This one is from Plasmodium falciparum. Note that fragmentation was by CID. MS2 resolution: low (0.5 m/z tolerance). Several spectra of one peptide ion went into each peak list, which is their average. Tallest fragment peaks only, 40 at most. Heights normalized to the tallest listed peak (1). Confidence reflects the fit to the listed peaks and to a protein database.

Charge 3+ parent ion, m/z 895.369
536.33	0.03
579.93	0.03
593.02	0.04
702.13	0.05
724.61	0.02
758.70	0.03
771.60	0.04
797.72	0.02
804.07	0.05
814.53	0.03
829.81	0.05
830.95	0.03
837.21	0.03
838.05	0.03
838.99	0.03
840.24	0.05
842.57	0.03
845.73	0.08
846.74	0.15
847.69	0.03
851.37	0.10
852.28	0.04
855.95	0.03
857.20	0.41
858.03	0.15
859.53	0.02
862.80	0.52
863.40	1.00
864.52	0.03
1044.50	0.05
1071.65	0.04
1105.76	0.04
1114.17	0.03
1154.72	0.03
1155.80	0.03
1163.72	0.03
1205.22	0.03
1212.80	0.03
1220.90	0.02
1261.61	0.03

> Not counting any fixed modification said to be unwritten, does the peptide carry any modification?
Yes, it bears carbamidomethylation on C1 and phosphorylation on S15.

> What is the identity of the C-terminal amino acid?
Lysine, K.

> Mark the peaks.
y9-H3PO4^2 536.33, y10-H3PO4^2 593.02, y6 724.61, b21^3 846.74, y14^2 857.20, parent-H3PO4^3 862.80, y9-H3PO4 1071.65, b19-H3PO4^2 1114.17, b20-H3PO4^2 1163.72, y20^2 1205.22

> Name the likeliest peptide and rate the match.
C(cam)DTSNEKHADEDIYS(ph)DHINVNK
Confidence in the match: strong, 90%
Runners-up: C(cam)DTS(ph)NEKHADEDIYSDHINVNK (very weak, 5%)

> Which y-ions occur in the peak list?
y6, y14 and y20.

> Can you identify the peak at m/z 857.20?
You are looking at y14^2 at m/z 857.20, which corresponds to the last 14 residues (ADEDIYSDHINVNK), charge 2+.

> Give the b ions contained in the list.
b21.